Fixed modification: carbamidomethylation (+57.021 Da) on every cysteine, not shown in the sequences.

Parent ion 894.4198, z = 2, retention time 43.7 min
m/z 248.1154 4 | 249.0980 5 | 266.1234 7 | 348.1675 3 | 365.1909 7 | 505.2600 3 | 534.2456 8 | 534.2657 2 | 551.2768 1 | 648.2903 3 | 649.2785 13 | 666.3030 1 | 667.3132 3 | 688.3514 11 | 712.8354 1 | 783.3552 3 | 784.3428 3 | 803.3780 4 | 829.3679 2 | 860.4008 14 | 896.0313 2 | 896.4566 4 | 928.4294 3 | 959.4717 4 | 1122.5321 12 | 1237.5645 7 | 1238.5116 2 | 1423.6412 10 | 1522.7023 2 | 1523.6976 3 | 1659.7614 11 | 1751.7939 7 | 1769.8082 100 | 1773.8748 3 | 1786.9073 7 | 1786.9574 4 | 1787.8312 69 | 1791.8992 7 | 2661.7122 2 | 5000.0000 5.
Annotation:
ion	m/z
b2-H2O+	248.1154
b2-NH3+	249.0980
b2+	266.1234
b3-NH3+	348.1675
b3+	365.1909
b4-NH3+	534.2456
b4+	551.2768
b5-H2O+	648.2903
b5-NH3+	649.2785
b5+	666.3030
y5+	688.3514
y6+	803.3780
b6+	829.3679
y7+	860.4008
b7+	928.4294
y8+	959.4717
y9+	1122.5321
y10+	1237.5645
y11+	1423.6412
y12+	1522.7023
y12+ iso1	1523.6976
y13+	1659.7614
precursor+	1787.8312
Suggested sequence: QHVWDYVGDNYVHR, almost certain
Modifications: none; Theoretical neutral mass: 1786.8176 Da; Error: +4.2 ppm; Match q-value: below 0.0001; Precursor neutral mass: 1786.825 Da; Order taken from the database: N10-R14

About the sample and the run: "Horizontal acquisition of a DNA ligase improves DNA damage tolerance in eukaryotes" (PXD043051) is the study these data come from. Species: Adineta vaga. The sample: material: whole animal soluble protein extract. Protein cleavage by trypsin. The mass spectrometer used for acquisition was timsTOF Pro.